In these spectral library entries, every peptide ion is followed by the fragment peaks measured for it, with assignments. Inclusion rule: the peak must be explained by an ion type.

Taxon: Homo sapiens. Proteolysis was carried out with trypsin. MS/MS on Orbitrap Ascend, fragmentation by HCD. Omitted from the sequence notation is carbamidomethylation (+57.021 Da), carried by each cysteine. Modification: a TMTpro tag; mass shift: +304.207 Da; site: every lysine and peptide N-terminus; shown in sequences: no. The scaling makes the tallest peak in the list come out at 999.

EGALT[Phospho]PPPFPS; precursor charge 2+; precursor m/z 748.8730
120.08 33 immonium F
167.12 30 internal PP-28
185.09 12 y2-18
195.11 28 internal PP
203.10 596 y2
217.13 53 internal PF-28
245.13 25 internal PF
305.21 12 cleaved tag
342.18 57 internal PPF
350.17 11 y3
434.26 52 b1
439.23 75 internal PPPF
447.22 23 y4
491.28 38 b2
526.26 11 y5-18
534.32 50 a3
544.28 185 y5
562.32 204 b3
641.33 147 y6
647.40 30 a4
657.39 12 b4-18
675.40 116 b4
758.44 999 b5-98
855.49 125 b6-98
952.54 17 b7-98
953.47 13 b6
1196.66 88 b9-98
1266.64 15 a9
1294.64 22 b9
Conf.: near certain, 99%